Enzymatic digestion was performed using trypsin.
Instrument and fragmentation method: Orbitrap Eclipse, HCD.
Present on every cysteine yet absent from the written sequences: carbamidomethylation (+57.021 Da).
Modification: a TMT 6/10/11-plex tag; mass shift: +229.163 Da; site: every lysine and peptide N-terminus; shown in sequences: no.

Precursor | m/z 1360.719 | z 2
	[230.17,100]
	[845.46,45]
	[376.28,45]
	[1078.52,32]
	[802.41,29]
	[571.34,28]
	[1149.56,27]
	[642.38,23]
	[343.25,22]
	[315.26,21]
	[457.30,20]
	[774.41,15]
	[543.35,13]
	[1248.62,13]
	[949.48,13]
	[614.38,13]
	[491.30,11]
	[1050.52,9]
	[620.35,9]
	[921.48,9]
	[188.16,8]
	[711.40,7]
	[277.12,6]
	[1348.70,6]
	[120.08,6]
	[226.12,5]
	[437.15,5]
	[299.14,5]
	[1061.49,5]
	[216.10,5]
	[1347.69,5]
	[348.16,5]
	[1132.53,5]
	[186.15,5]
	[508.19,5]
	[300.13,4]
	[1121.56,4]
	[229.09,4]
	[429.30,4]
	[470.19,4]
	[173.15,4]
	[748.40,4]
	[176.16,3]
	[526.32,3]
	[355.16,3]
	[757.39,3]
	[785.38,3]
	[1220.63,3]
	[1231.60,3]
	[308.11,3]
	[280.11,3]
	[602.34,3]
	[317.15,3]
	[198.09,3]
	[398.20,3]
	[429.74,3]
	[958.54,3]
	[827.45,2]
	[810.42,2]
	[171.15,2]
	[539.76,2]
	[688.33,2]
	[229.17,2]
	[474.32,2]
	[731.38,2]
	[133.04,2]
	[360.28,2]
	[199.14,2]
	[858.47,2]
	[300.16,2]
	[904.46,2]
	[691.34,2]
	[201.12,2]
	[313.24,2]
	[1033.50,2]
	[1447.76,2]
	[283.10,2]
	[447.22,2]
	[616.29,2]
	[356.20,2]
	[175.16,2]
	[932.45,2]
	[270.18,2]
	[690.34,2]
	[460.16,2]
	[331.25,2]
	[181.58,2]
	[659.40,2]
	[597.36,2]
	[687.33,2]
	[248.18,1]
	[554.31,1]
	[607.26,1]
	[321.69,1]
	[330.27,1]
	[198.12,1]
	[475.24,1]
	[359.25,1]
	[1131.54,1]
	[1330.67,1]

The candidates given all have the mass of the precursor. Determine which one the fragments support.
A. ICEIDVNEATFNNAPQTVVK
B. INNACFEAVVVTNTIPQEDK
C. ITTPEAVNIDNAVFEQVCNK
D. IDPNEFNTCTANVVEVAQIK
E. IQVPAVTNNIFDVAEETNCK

B
A count of matched b and y ions gives 2 for A, 16 for B, 2 for C, 2 for D and 2 for E.

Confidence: firm
Fragment matches:
m/z 376.28: y1
m/z 491.30: y2
m/z 620.35: y3
m/z 748.40: y4
m/z 845.46: y5
m/z 958.54: y6
m/z 343.25: b1
m/z 457.30: b2
m/z 571.34: b3
m/z 642.38: b4
m/z 802.41: b5
m/z 949.48: b6
m/z 1078.52: b7
m/z 1149.56: b8
m/z 1248.62: b9
m/z 1347.69: b10
m/z 359.25: y1-NH3
m/z 602.34: y3-H2O
m/z 731.38: y4-NH3
m/z 827.45: y5-H2O
m/z 554.31: b3-NH3
m/z 785.38: b5-NH3
m/z 932.45: b6-NH3
m/z 1061.49: b7-NH3
m/z 1131.54: b8-H2O
m/z 1132.53: b8-NH3
m/z 1231.60: b9-NH3
m/z 1330.67: b10-NH3
m/z 315.26: a1
m/z 429.30: a2
m/z 543.35: a3
m/z 614.38: a4
m/z 774.41: a5
m/z 921.48: a6
m/z 1050.52: a7
m/z 1121.56: a8
m/z 1220.63: a9
m/z 171.15: int VV-CO
m/z 198.09: int TN-H2O
m/z 198.12: int PQ-CO
m/z 199.14: int VV
m/z 201.12: int VT
m/z 216.10: int TN
m/z 226.12: int PQ
m/z 229.09: int NN
m/z 270.18: int AVV
m/z 277.12: int FE
m/z 280.11: int CF-CO
m/z 299.14: int TNT-H2O
m/z 300.13: int NNA
m/z 300.16: int EAV
m/z 308.11: int CF
m/z 317.15: int TNT
m/z 348.16: int FEA
m/z 355.16: int PQE
m/z 437.15: int CFE
m/z 447.22: int FEAV
m/z 460.16: int NNAC
m/z 470.19: int PQED
m/z 508.19: int ACFE
m/z 120.08: imm F
m/z 133.04: imm C(cam)
m/z 230.17: tag ion
m/z 1348.70: b10 M+1